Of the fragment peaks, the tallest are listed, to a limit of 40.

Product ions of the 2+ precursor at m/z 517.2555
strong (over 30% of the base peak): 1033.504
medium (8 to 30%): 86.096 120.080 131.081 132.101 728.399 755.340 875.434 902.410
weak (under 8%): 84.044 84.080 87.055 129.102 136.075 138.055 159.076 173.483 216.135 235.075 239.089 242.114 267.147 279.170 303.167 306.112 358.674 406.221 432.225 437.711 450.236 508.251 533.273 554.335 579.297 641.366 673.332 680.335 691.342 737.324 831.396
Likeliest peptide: SAM[Oxidation]SSKFFL (0.99)
Chemical formula: C47H72N10O14S | Calculated mass: 1032.4950 Da | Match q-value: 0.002 | Protein match: Protein Wnt-5a (WNT5A, P41221) | Organism: Homo sapiens
Fragment ions: imm. K-NH3 (84.080) | imm. L/I (86.096) | imm. F (120.080) | a_2 (131.081) | y_1 (132.101) | b_2 (159.076) | int SK (216.135) | int M[Oxidation]S (235.075) | b_3-CH4SO (242.114) | y_2 (279.170) | int SSK (303.167) | b_3 (306.112) | int SSKF (450.236) | precursor-H2O^2+ (508.251) | y_4 (554.335) | y_5 (641.366) | b_7-CH4SO (691.342) | y_6 (728.399) | b_7-H2O (737.324) | b_7 (755.340) | y_7 (875.434) | b_8 (902.410) | precursor (1033.504)

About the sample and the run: The biological material was derived from Homo sapiens. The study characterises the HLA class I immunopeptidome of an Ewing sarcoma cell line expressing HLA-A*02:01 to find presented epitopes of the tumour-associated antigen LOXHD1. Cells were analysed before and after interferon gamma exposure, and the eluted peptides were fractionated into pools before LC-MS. Experimental condition: run type: fraction series; strain: SK-N-MC expressing HLA-A*02:01; material: cells; health: Ewing sarcoma; treatment: untreated; extract: HLA class I peptides (bb7.2 immunoprecipitation); fraction: 9. The experiment did not involve protease digestion of the sample. Spectra were acquired on Orbitrap Fusion.